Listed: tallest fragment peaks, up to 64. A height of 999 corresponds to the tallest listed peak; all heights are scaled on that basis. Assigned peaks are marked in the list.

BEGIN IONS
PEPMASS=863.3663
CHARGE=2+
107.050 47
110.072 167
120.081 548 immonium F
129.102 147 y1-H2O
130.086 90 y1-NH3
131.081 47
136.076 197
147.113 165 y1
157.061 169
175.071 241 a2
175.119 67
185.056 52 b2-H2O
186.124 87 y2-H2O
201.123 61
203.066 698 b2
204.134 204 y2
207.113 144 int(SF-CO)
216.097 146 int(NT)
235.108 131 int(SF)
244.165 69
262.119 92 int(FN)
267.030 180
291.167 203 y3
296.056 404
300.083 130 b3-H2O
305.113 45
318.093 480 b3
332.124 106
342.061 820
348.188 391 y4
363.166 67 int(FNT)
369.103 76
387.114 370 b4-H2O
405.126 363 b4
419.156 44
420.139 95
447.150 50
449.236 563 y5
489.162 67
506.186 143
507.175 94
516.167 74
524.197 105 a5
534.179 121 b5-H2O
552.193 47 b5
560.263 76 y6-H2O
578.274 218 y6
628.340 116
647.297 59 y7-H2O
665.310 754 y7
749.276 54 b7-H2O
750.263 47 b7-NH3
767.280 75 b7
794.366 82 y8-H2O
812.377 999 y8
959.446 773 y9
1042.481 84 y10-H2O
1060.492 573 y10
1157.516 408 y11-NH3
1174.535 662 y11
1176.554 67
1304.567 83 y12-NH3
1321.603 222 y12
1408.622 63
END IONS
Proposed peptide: SDDSFNTFFSETGSGK
ID confidence: 0.99
Not ruled out: none close
Elemental formula: C74H104N18O30; Theoretical neutral mass: 1724.7166 Da; Explained intensity: 77%; Source protein: Tubulin alpha chain (tuba5, Q6NWI0); Species: Danio rerio; Neutral mass: 1724.718 Da; Residues the ladder does not order: S1-D2

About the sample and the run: Species sampled: Danio rerio. Conditions of this sample: material: larval heads. Digestion was done with trypsin. These spectra were measured on Q Exactive. Peaks come from MaxQuant's processed lists, in which most multiply charged fragments are given as 1+.